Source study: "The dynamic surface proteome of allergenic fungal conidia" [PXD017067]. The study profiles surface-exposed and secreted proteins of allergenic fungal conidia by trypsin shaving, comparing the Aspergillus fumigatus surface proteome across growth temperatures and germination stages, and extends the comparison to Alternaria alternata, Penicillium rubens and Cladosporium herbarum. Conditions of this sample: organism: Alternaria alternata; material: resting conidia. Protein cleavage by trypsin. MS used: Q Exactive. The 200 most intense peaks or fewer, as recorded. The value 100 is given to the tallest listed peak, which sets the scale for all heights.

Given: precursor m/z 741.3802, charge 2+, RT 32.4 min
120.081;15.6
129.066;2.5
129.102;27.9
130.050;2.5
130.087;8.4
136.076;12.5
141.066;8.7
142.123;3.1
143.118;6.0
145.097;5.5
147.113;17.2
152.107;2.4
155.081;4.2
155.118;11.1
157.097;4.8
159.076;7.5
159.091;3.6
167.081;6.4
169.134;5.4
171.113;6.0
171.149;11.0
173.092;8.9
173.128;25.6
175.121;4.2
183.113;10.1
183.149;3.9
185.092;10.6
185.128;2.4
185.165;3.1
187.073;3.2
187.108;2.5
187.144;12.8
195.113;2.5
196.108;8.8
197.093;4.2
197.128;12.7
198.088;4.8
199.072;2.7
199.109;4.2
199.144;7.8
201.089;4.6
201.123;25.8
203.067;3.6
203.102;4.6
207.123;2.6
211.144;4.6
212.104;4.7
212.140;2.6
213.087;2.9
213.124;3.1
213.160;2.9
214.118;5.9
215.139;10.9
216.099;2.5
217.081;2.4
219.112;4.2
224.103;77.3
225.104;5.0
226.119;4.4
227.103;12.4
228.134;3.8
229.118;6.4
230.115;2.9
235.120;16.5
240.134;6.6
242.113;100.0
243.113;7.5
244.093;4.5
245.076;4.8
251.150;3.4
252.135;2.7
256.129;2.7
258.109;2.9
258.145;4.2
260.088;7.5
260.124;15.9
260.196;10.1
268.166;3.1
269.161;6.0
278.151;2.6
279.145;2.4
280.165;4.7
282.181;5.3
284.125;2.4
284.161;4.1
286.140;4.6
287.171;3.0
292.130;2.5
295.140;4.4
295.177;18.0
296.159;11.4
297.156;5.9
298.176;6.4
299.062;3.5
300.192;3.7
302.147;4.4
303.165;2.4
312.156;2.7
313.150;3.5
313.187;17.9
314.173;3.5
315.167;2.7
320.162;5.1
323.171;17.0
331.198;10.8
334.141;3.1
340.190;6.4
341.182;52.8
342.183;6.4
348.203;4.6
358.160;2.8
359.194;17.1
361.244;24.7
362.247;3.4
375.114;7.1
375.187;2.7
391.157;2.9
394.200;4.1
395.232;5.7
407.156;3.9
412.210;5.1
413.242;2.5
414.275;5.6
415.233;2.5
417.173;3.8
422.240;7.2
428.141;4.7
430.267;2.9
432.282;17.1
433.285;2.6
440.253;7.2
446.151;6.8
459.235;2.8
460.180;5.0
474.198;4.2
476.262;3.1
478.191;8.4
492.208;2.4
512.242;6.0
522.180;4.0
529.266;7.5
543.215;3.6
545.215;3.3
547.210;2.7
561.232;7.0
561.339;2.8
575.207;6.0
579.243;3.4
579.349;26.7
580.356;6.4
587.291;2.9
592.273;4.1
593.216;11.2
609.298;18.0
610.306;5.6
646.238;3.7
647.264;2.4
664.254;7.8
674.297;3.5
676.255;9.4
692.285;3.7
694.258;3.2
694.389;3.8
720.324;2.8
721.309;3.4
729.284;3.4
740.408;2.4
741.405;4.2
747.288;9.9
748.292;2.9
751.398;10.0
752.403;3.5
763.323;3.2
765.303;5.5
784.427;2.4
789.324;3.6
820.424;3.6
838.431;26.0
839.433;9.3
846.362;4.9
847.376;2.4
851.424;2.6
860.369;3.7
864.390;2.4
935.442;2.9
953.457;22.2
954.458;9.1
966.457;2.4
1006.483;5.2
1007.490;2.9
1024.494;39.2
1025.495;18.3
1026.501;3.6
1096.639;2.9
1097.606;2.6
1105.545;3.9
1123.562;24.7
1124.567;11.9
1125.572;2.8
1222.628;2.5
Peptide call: GTTVVADSGDFATIK
P(correct): 99%
Elemental formula: C64H104N16O24
Monoisotopic mass: 1480.7409 Da
Mass error: +3.3 ppm
Observed mass: 1480.746 Da
Specificity: one end was not made by the enzyme
Order not fixed by the main ion series: G1-T2, G9-D10
Peaks accounted for: imm. F = 120.081, y1-H2O = 129.102, y1-NH3 = 130.087, b2-H2O = 141.066, y1 = 147.113, b2 = 159.076, b3-H2O = 242.113, internal-DSG = 260.088, b3 = 260.124, y2 = 260.196, internal-TVV-H2O = 282.181, internal-VAD = 286.140, internal-TVV = 300.192, internal-FAT-H2O = 302.147, internal-FAT = 320.162, a4 = 331.198, internal-DFA = 334.141, b4-H2O = 341.182, b4-H2O iso1 = 342.183, b4 = 359.194, y3 = 361.244, y3 iso1 = 362.247, internal-DSGD = 375.114, internal-SGDF = 407.156, y4-H2O = 414.275, y4 = 432.282, y4 iso1 = 433.285, b5-H2O = 440.253, y5-H2O = 561.339, y5 = 579.349, y5 iso1 = 580.356, y7 = 751.398, y7 iso1 = 752.403, y8-H2O = 820.424, y8 = 838.431, y8 iso1 = 839.433, y9-H2O = 935.442, y9 = 953.457, y9 iso1 = 954.458, y10-H2O = 1006.483, y10-H2O iso1 = 1007.490, y10 = 1024.494, y10 iso1 = 1025.495, y10 iso2 = 1026.501, y11-H2O = 1105.545, y11 = 1123.562, y11 iso1 = 1124.567, y11 iso2 = 1125.572, y12 = 1222.628